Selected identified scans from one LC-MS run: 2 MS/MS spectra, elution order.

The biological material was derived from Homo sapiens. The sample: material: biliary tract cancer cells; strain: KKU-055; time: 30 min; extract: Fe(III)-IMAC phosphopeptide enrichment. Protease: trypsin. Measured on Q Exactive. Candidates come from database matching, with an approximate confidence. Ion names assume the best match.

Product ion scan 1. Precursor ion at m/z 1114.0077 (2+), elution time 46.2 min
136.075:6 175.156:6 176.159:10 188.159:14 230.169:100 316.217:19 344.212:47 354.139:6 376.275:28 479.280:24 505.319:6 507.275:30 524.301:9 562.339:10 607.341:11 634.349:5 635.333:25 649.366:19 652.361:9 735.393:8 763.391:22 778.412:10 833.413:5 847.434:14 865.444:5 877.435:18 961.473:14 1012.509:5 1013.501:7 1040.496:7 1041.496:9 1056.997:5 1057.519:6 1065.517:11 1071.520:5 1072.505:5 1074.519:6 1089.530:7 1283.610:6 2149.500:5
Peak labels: 136.075 Imm-Y, 230.169 intact tag, 316.217 a(1), 344.212 b(1), 376.275 y(1), 479.280 a(2), 505.319 y(2), 507.275 b(2), 562.339 y(3), 607.341 a(3), 635.333 b(3), 649.366 y(4), 735.393 a(4), 763.391 b(4), 778.412 y(5), 847.434 y(6)-98, 877.435 b(5), 961.473 y(7)-98, 1012.509 a(6), 1040.496 b(6), 1041.496 b(6) isotope, 1089.530 y(8)-98
Peptide call: [+229.1629]-NYQQNYQNS[+79.9663]ESGEK[+229.1629]
Confidence: confident

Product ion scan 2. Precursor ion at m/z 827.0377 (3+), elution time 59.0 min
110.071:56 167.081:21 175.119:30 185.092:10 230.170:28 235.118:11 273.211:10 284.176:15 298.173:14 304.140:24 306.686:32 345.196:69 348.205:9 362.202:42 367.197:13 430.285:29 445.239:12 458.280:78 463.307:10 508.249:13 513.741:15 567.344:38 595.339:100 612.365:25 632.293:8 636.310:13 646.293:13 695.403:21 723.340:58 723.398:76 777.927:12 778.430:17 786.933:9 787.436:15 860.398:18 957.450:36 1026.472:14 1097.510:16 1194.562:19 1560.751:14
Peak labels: 110.071 Imm-H, 167.081 int SP-18, 175.119 y(1), 185.092 int SP, 230.170 intact tag, 235.118 int PH, 298.173 b(3)^2+, 345.196 b(1), 362.202 b(4)^2+, 430.285 a(2), 445.239 b(6)-98^2+, 458.280 b(2), 508.249 y(4), 513.741 y(9)-98^2+, 567.344 a(3), 595.339 b(3), 636.310 y(5), 695.403 a(4), 723.340 y(6), 723.398 b(4), 860.398 y(7), 957.450 y(8), 1026.472 y(9)-98, 1097.510 y(10)-98, 1194.562 y(11)-98
Peptide call: [+229.1629]-DLHQPS[+79.9663]LSPAS[+79.9663]PHSQGFER
Confidence: fairly confident
Could also be: [+229.1629]-DLHQPSLS[+79.9663]PAS[+79.9663]PHSQGFER [doubtful]